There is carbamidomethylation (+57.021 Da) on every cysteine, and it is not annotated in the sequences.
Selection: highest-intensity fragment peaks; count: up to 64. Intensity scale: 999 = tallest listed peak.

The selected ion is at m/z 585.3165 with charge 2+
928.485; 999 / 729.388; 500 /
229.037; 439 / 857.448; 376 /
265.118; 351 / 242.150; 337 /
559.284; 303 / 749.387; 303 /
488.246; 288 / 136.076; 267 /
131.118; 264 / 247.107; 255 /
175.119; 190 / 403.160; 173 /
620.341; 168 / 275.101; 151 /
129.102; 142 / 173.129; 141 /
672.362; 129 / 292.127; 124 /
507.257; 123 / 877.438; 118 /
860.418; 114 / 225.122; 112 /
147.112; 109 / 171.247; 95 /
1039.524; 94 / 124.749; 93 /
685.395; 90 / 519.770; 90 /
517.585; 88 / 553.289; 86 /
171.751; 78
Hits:
1. LQAQGLAPSER - 0.99
Modified residues: none | Elemental formula: C49H84N16O17 | Error: -1.4 ppm | Peptide ends: one end was not made by the enzyme | Residues whose order the peaks leave open: L1-Q2, P8-E10
Matched peaks:
y(1) 175.119
b(2)-NH3 225.122
b(2) 242.150
y(4) 488.246
y(10)-H2O 2+ 519.770
y(5) 559.284
y(6) 672.362
y(7) 729.388
y(8) 857.448
y(9) 928.485
y(10)-NH3 1039.524

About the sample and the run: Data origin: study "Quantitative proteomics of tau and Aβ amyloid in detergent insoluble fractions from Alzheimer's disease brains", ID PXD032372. The sample derives from Homo sapiens. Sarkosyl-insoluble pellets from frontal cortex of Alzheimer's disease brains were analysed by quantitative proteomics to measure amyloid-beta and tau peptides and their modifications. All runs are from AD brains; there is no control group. Sample conditions: material: frontal cortex; clinical group: Alzheimer's disease. Proteins were digested with trypsin. Note that the data were acquired on Orbitrap Eclipse with HCD fragmentation.